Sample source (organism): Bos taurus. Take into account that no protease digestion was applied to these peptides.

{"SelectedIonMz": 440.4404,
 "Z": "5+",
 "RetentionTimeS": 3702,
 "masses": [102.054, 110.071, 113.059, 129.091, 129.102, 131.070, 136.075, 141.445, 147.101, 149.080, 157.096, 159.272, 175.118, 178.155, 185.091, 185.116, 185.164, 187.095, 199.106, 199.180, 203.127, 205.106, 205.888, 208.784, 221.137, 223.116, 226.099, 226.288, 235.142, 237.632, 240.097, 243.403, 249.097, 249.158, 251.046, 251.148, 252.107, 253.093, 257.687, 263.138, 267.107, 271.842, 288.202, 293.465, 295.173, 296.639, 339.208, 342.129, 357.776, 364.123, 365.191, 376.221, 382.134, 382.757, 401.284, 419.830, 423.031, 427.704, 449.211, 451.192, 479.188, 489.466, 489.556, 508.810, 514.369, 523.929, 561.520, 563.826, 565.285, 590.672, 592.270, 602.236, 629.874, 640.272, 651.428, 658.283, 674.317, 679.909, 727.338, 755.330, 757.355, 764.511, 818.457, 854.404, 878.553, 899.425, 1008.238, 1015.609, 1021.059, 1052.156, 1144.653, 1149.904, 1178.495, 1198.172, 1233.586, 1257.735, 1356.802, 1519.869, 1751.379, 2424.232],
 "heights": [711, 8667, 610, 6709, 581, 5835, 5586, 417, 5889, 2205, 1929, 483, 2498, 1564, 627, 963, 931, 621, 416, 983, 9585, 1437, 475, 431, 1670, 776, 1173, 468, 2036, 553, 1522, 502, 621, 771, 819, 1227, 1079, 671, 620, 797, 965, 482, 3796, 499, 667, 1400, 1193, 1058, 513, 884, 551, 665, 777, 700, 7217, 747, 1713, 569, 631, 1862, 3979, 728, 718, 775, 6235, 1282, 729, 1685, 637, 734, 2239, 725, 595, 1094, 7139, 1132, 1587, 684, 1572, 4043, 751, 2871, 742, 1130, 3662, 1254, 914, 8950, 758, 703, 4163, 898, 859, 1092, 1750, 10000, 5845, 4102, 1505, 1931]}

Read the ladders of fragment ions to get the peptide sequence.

The 5+ precursor ion, m/z 440.4404, has neutral mass 2197.166 Da.

With water plus a proton (19.018) as the starting point, the y ladder from the C-terminus reads:
y1 175.118: +156.100 = R
y2 288.202: +113.084 = L/I
y3 401.284: +113.082 = L/I
y4 514.369: +113.085 = L/I
y5 651.428: +137.059 = H
y6 764.511: +113.083 = L/I
y7 878.553: +114.042 = N
y8 1015.609: +137.056 = H
y9 1144.653: +129.044 = E
y10 1257.735: +113.082 = L/I
y11 1356.802: +99.067 = V
y12 1519.869: +163.067 = Y
Delta mass, final y ion to intact peptide (MH+): 678.30 = residues left unassigned

Result: <678.30>YVLEHNLHLLLR, incomplete where a mass is shown. I and L are not distinguished.

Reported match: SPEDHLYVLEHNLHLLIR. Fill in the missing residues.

678.30: SPEDHL, 678.297 by calculation
Calculated mass 2197.164 Da; observed 2197.166 Da.

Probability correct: 99%
Fragment matches:
ion	m/z
y1 +R	175.118
y2 +I	288.202
y3 +L	401.284
y4 +L	514.369
y4^2	257.687
y5 +H	651.428
y6 +L	764.511
y6^2	382.757
y7 +N	878.553
y8 +H	1015.609
y8^3	339.208
y9 +E	1144.653
y10 +L	1257.735
y11 +V	1356.802
y12 +Y	1519.869
y14^3 +HL	590.672
y17^5 +PED	423.031
b2 +SP	185.091
y9-H2O^2	563.826
a2	157.096
internal-YV-CO	235.142
internal-EH-H2O	249.097
internal-HL	251.148
internal-HN	252.107
internal-DH	253.093
internal-YV	263.138
internal-EH	267.107
internal-PED	342.129
internal-EDH-H2O	364.123
internal-HNL	365.191
internal-LYV	376.221
internal-EDH	382.134
internal-PEDH	479.188
internal-PEDHL	592.270
internal-PEDHLY	755.330
imm(E)	102.054
imm(H)	110.071
imm(Y)	136.075